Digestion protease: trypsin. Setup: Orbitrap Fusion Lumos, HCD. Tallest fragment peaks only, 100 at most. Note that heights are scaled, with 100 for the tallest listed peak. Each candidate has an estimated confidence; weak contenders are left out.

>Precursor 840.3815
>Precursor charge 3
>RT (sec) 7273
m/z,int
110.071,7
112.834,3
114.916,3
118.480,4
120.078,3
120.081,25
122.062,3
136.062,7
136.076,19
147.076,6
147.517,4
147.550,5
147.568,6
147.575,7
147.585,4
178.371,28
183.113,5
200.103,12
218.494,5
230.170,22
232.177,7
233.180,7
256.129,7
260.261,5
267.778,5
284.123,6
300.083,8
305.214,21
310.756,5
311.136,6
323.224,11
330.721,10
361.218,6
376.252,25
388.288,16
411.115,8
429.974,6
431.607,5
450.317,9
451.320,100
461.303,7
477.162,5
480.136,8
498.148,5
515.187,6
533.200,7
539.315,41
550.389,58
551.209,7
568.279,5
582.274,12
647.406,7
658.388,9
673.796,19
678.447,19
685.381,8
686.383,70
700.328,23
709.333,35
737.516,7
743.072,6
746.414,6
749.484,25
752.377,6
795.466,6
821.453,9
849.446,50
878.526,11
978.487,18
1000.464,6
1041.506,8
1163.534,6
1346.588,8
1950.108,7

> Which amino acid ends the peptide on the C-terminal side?
Lysine, i.e. K.

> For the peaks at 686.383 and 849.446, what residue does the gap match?
Gap 163.063: tyrosine (Y), residue mass 163.063.

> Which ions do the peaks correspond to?
120.081 = Imm-F; 136.076 = Imm-Y; 200.103 = internal-AQ; 305.214 = whole tag; 376.252 = b1; 451.320 = y1; 539.315 = b2; 550.389 = y2; 658.388 = a3; 678.447 = y3; 686.383 = b3; 749.484 = y4; 821.453 = a4; 849.446 = b4; 878.526 = y5; 978.487 = b5

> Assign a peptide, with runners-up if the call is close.
#1 [TMTpro]-AYFYES[Phospho]DDS[Phospho]VEAQVK[TMTpro] [99%]